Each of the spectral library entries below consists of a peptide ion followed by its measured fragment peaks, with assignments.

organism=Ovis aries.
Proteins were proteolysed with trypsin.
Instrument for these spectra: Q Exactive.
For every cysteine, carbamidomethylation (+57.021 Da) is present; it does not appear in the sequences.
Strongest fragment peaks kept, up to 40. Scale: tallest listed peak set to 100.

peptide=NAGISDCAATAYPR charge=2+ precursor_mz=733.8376
120.081	11	?
129.103	13	?
143.118	7	?
158.093	18	a2
169.061	7	b2-NH3
173.129	24	?
175.119	13	y1
186.087	60	b2
198.088	6	?
201.123	15	?
226.082	7	b3-NH3
232.141	8	?
243.109	36	b3
244.166	18	?
255.145	10	y2-NH3
262.118	14	?
272.173	13	y2
341.219	7	?
377.145	16	?
435.238	7	y3
607.321	14	y5
631.321	6	?
678.358	17	y6
704.397	8	?
749.392	21	y7
841.452	18	?
874.399	7	?
909.425	40	y8
935.406	13	?
1006.445	11	y9-H2O
1013.495	6	?
1024.449	20	y9
1111.484	100	y10
1197.585	14	?
1254.600	21	?
1269.635	8	?
1281.583	18	y12
1341.631	10	?
1428.668	15	?
1653.801	11	?
Confidence: confident

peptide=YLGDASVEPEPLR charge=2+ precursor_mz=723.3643
101.072	15	?
110.072	27	?
120.081	64	?
129.103	37	?
131.118	15	?
133.043	12	?
136.076	84	Imm-Y
141.102	11	?
147.113	16	?
169.097	12	?
171.076	9	?
173.129	11	?
175.119	50	y1
185.165	11	?
201.124	18	?
203.102	13	?
233.165	58	?
249.160	54	a2
261.160	43	?
274.122	16	?
304.162	78	?
313.187	8	?
317.173	10	?
357.179	10	int. LGDA
385.260	11	y3
582.250	37	?
611.350	44	y5
687.342	12	?
725.356	20	?
740.389	21	y6
839.463	10	y7
840.447	10	?
883.344	100	?
926.489	24	y8
931.499	29	?
996.424	18	?
997.536	14	y9
1083.449	38	?
1169.578	64	y11
1184.513	44	?
Confidence: confident